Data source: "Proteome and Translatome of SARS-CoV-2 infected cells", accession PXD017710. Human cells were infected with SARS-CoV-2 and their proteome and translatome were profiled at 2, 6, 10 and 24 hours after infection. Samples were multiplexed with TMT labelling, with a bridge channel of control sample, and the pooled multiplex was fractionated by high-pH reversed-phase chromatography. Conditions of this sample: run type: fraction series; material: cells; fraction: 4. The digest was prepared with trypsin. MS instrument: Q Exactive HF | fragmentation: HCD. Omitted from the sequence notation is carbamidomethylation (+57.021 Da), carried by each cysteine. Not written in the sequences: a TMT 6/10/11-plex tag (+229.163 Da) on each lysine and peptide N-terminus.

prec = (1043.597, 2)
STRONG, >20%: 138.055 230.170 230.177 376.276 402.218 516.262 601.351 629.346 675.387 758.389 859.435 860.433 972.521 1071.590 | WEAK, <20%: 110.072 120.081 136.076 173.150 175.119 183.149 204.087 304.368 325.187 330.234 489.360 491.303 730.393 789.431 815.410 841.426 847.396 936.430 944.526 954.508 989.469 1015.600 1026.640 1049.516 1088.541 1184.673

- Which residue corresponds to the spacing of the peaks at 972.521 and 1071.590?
  The spacing comes out at 99.069. That corresponds to valine (V), residue mass 99.068.

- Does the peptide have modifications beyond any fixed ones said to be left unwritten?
  No, none to report.

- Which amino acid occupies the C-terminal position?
  Lysine, i.e. K.

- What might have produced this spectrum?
  GDNLETLVLLNPSDK
Est. probability: 0.99

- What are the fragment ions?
  376.276 -> y1, 491.303 -> y2, 675.387 -> y4, 789.431 -> y5, 1015.600 -> y7, 402.218 -> b2, 516.262 -> b3, 629.346 -> b4, 758.389 -> b5, 859.435 -> b6, 972.521 -> b7, 1071.590 -> b8, 1184.673 -> b9, 841.426 -> b6-H2O, 954.508 -> b7-H2O, 601.351 -> a4, 730.393 -> a5, 944.526 -> a7, 325.187 -> internal-LNP, 230.170 -> whole tag